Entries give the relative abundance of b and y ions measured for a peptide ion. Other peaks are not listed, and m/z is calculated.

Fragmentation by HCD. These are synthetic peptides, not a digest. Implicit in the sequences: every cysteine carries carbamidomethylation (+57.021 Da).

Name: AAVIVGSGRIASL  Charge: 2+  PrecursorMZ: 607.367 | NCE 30
<peaks>
> 132.102 0.02 y1
> 143.081 0.07 b2
> 219.134 0.09 y2
> 242.150 0.64 b3
> 355.234 0.36 b4
> 430.253 0.02 y9 2+
> 454.302 0.08 b5
> 486.795 0.02 y10 2+
> 511.324 0.01 b6
> 559.356 0.01 y5
> 598.356 0.02 b7
> 616.378 0.09 y6
> 703.410 0.15 y7
> 760.431 1.00 y8
> 859.500 0.72 y9
> 924.562 0.02 b10
> 972.584 0.26 y10
> 995.600 0.07 b11
> 1071.652 0.02 y11
> 1082.632 0.01 b12
</peaks>

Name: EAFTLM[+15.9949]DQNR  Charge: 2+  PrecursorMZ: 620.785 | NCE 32
<peaks>
> 175.119 0.11 y1
> 201.087 0.48 b2
> 289.162 0.12 y2
> 340.145 0.05 y5 2+
> 348.155 0.09 b3
> 396.687 0.21 y6 2+
> 417.220 0.34 y3
> 447.211 0.11 y7 2+
> 449.203 0.06 b4
> 520.745 0.12 y8 2+
> 532.247 0.57 y4
> 679.283 1.00 y5
> 792.367 0.68 y6
> 893.415 0.63 y7
> 1040.483 0.18 y8
> 1111.520 0.01 y9
</peaks>

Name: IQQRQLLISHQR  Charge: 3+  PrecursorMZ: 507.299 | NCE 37
<peaks>
> 175.119 0.21 y1
> 220.622 0.10 y3 2+
> 242.150 0.09 b2
> 264.138 0.11 y4 2+
> 303.178 0.12 y2
> 320.680 0.04 y5 2+
> 327.688 0.22 b5 2+
> 384.230 0.09 b6 2+
> 440.236 0.20 y3
> 526.310 0.12 b4
> 527.268 0.89 y4
> 575.844 0.05 y9 2+
> 639.873 0.50 y10 2+
> 640.353 1.00 y5
> 654.368 0.30 b5
> 703.902 0.66 y11 2+
> 753.437 0.25 y6
> 767.452 0.37 b6
> 866.521 0.05 y7
> 880.536 0.28 b7
> 993.620 0.02 b8
> 994.579 0.04 y8
</peaks>

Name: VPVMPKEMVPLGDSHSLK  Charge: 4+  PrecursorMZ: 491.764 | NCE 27
<peaks>
> 147.113 0.03 y1
> 197.128 0.19 b2
> 242.648 0.01 y4 2+
> 260.197 0.01 y2
> 286.164 0.13 y5 2+
> 296.197 0.02 b3
> 318.507 0.11 y9 3+
> 347.229 0.03 y3
> 372.188 0.05 y7 2+
> 391.217 0.02 b7 2+
> 427.237 0.04 b4
> 428.730 0.03 y8 2+
> 456.738 0.22 b8 2+
> 477.256 1.00 y9 2+
> 484.288 0.02 y4
> 506.272 0.10 b9 2+
> 513.273 0.11 y14 3+
> 526.790 0.04 y10 2+
> 554.798 0.02 b10 2+
> 556.953 0.10 y15 3+
> 571.320 0.06 y5
> 589.976 0.07 y16 3+
> 592.311 0.01 y11 2+
> 622.327 0.23 y17 3+
> 639.851 0.04 b12 2+
> 652.385 0.01 b6
> 686.347 0.03 y6
> 720.879 0.01 y13 2+
> 743.368 0.35 y7
> 769.406 0.13 y14 2+
> 781.428 0.02 b7
> 834.926 0.05 y15 2+
> 856.452 0.11 y8
> 884.460 0.02 y16 2+
> 912.468 0.14 b8
> 953.505 0.25 y9
> 1011.537 0.02 b9
</peaks>

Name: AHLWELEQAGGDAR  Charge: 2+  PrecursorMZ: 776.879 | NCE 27
<peaks>
> 175.119 0.09 y1
> 209.103 1.00 b2
> 246.156 0.35 y2
> 322.187 0.82 b3
> 475.226 0.12 y5
> 508.267 0.08 b4
> 546.263 0.11 y6
> 637.309 0.15 b5
> 674.322 0.13 y7
> 741.360 0.11 y13 2+
> 750.393 0.11 b6
> 803.364 0.21 y8
> 879.436 0.08 b7
> 916.448 0.29 y9
> 1007.495 0.04 b8
> 1045.491 0.37 y10
> 1078.532 0.05 b9
> 1231.570 0.77 y11
> 1307.601 0.04 b12
> 1344.654 0.62 y12
</peaks>

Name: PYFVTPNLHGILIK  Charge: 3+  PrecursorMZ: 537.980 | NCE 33
<peaks>
> 147.113 0.39 y1
> 260.197 0.18 y2
> 261.123 0.82 b2
> 340.726 0.11 y6 2+
> 373.281 0.11 y3
> 408.192 0.35 b3
> 454.290 0.09 y8 2+
> 486.365 0.03 y4
> 502.816 1.00 y9 2+
> 507.260 0.10 b4
> 535.277 0.04 b9 2+
> 543.386 0.32 y5
> 553.340 0.57 y10 2+
> 563.788 0.11 b10 2+
> 602.874 0.07 y11 2+
> 608.308 0.11 b5
> 620.330 0.11 b11 2+
> 676.408 0.14 y12 2+
> 680.445 0.35 y6
> 757.940 0.05 y13 2+
> 793.529 0.13 y7
> 819.404 0.05 b7
> 907.572 0.11 y8
> 932.488 0.03 b8
> 1004.625 0.77 y9
> 1105.673 0.28 y10
> 1204.741 0.10 y11
</peaks>

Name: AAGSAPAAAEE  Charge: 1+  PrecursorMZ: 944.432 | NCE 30
<peaks>
> 143.081 0.03 b2
> 277.103 0.03 y2
> 287.135 0.06 b4
> 348.140 0.03 y3
> 358.172 0.10 b5
> 419.177 0.05 y4
> 455.225 0.06 b6
> 526.262 0.11 b7
> 587.267 1.00 y6
> 597.299 0.09 b8
> 658.304 0.07 y7
> 668.336 0.06 b9
> 797.379 0.04 b10
> 802.358 0.03 y9
</peaks>

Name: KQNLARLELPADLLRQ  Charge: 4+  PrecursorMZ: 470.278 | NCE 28
<peaks>
> 147.076 0.05 y1
> 265.176 0.06 y4 2+
> 303.178 0.12 y2
> 322.690 0.01 y5 2+
> 388.568 0.01 b10 3+
> 406.735 0.06 y7 2+
> 416.262 0.41 y3
> 477.280 0.18 b8 2+
> 529.346 0.17 y4
> 533.822 1.00 b9 2+
> 578.012 0.01 b15 3+
> 582.348 0.02 b10 2+
> 617.867 0.15 b11 2+
> 644.373 0.27 y5
> 675.380 0.41 b12 2+
> 715.410 0.07 y6
> 731.922 0.04 b13 2+
> 812.462 0.01 y7
> 953.553 0.01 b8
> 1066.637 0.01 b9
</peaks>